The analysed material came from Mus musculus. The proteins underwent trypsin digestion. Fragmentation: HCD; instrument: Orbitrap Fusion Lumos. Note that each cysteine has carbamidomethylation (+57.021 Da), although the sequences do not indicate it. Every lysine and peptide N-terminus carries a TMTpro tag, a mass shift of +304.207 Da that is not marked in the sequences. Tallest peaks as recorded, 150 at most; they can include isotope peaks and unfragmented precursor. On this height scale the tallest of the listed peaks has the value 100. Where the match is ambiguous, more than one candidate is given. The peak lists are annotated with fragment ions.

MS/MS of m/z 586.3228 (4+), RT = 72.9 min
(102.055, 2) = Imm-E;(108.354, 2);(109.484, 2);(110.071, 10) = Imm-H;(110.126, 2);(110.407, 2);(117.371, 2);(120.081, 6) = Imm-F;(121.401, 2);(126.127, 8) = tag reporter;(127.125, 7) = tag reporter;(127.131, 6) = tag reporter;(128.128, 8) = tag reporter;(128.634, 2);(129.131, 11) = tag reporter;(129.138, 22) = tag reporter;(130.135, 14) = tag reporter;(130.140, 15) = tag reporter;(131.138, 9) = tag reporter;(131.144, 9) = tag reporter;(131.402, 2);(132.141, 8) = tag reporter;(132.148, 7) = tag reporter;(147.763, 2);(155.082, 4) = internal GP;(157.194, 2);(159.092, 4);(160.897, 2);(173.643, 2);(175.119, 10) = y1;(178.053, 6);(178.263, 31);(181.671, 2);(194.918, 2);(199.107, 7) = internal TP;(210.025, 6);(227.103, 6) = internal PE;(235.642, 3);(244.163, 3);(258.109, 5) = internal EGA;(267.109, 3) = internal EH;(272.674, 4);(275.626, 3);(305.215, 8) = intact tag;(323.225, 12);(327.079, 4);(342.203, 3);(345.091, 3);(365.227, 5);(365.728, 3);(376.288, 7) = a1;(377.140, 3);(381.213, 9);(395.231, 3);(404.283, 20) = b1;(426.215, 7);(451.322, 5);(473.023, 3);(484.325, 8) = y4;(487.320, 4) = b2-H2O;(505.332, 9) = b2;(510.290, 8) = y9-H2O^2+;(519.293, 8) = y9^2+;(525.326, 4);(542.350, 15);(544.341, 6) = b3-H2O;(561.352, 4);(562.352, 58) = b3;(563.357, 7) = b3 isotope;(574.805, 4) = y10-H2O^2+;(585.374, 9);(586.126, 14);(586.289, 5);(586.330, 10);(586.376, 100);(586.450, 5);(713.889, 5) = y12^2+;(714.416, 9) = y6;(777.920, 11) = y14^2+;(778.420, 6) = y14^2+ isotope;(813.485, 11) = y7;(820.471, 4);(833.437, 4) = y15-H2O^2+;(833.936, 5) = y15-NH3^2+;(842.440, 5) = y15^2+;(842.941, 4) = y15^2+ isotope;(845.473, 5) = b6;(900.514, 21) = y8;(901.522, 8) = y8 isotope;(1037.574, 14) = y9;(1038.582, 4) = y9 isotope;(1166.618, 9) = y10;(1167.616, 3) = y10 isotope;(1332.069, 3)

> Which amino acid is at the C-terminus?
That is arginine (R).

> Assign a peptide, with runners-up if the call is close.
VTGPEGALFEHSVETPLVR, 99%